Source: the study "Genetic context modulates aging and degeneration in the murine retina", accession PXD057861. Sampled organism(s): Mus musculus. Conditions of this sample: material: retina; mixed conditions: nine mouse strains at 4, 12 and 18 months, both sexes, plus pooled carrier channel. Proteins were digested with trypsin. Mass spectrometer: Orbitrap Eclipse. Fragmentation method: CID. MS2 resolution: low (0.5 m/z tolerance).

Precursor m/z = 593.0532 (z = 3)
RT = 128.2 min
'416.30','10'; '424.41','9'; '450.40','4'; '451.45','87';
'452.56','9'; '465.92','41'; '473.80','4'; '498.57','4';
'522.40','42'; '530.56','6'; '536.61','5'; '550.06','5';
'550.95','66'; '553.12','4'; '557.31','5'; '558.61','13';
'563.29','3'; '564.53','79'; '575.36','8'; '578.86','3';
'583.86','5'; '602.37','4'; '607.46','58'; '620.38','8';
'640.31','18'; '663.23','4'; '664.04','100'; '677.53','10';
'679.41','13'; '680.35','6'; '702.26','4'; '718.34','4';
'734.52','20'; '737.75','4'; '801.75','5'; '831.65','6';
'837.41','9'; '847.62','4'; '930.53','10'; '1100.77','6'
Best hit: [TMTpro]-GLQDIVIGIIK[TMTpro] (confidence 0.99)
Modifications: a TMTpro tag on the N-terminus and a TMTpro tag on K11
Calculated mass: 1776.1370 Da
Precursor mass error: +0.4 ppm
Intensity explained: 80%
Backbone bonds with an ion: 7 of 10
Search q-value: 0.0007
Taxon: Mus musculus
Observed mass: 1776.138 Da
Residues the ladder does not order: G1-D4
Peak assignments:
451.45	y1
564.53	y2
677.53	y3
734.52	y4
847.62	y5
424.41	y5(2+)
530.56	y7(2+)
718.34	b4
831.65	b5
416.30	b5(2+)
930.53	b6
465.92	b6(2+)
522.40	b7(2+)
1100.77	b8
550.95	b8(2+)
607.46	b9(2+)
664.04	b10(2+)
452.56	y1 13C